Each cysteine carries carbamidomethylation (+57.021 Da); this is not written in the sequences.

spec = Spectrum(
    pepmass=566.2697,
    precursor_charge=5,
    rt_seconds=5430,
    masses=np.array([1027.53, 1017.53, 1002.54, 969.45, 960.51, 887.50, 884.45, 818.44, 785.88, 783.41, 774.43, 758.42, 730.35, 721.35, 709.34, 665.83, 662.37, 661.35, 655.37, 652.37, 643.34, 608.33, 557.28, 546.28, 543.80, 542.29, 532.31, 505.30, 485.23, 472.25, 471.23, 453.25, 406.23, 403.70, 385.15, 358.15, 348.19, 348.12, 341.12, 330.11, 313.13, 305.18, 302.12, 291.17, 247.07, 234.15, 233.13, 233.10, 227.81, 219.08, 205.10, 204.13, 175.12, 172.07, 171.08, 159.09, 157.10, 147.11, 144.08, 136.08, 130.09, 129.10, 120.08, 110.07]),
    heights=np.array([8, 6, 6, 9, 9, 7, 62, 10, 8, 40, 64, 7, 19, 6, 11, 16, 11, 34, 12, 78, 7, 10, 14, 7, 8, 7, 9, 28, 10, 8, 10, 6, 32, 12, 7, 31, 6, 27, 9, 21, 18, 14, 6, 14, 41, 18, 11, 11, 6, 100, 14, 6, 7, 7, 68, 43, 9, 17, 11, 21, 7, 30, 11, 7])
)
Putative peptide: ASHHIYPYPSSQEDEEWLRPVMR
Confidence: good, 90%
Mods: none
Calculated monoisotopic mass: 2826.3184 Da
Error: -2.2 ppm
Intensity explained: 16%
Cleavages seen: 9 of 22
Observed mass: 2826.312 Da
Fragment assignments:
175.12 y1+
543.80 y8++
608.33 y9++
665.83 y10++
730.35 y11++
546.28 b5+
709.34 b6+
403.70 b7++
969.45 b8+
485.23 b8++
721.35 y11-H2O++
785.88 y12-NH3++
110.07 Imm-H
136.08 Imm-Y
159.09 Imm-W
Another precursor seems to contribute: DMTMFVTASK, charge 2, m/z 565.76; its peaks: y1+ 147.11, y2+ 234.15, b2+ 247.07, y3+ 305.18, b3+ 348.12, y4+ 406.23, y5+ 505.30, y6+ 652.37, y7+ 783.41, y8+ 884.45

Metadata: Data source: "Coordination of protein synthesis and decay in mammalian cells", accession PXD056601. The sample originates from Mus musculus. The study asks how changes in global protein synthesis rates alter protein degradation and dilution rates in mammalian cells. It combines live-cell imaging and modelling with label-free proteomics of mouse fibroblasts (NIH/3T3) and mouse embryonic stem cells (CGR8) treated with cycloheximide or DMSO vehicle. The proteins were cleaved with trypsin. The peptide ions were fragmented by HCD; the mass spectrometer was Orbitrap Exploris 480.